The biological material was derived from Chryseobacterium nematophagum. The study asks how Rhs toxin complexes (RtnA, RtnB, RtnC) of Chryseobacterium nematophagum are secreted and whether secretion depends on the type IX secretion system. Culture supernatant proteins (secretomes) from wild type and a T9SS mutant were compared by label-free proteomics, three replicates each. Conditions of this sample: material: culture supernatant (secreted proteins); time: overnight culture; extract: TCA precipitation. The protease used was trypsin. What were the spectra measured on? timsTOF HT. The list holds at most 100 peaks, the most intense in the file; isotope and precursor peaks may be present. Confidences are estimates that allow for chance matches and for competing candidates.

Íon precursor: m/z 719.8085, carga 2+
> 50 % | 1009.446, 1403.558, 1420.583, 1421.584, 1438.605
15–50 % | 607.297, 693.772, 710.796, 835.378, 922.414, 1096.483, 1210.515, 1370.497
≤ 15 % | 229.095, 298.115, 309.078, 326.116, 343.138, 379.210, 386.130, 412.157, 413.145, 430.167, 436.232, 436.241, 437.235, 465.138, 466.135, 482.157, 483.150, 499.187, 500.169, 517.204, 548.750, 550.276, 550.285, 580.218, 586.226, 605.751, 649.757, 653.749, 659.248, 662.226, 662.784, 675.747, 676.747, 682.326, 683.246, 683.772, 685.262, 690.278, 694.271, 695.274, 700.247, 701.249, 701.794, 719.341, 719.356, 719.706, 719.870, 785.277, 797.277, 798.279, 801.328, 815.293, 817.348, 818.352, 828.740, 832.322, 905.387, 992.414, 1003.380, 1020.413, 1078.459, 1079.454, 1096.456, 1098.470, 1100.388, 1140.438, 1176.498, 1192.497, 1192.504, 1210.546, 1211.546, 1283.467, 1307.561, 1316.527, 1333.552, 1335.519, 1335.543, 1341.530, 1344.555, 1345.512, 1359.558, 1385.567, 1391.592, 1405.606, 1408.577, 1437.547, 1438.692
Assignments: 229.10 b2; 326.12 b3-NH3; 343.14 b3; 379.21 y3; 412.16 b4-H2O; 413.15 b4-NH3; 430.17 b4; 436.23 y4; 437.24 y4 isotope; 499.19 b5-H2O; 500.17 b5-NH3; 517.20 b5; 548.75 y11++; 550.28 y5; 586.23 b6-H2O; 607.30 y6; 662.78 y13++; 710.80 p-H2O++; 815.29 b8-NH3; 832.32 b8; 835.38 y8; 905.39 y9-NH3; 922.41 y9; 992.41 y10-NH3; 1003.38 b10; 1009.45 y10; 1078.46 y11-H2O; 1079.45 y11-H2O isotope; 1096.48 y11; 1100.39 b12-NH3; 1192.50 y12-H2O; 1210.52 y12; 1307.56 y13-NH3; 1438.61 p
Proposed peptides: {"NNNSSSNNGNGGFR": "99%"}
Molecular formula: C54H83N23O24
Theoretical neutral mass: 1437.5981 Da
Precursor mass error: +3.0 ppm
Species: Chryseobacterium nematophagum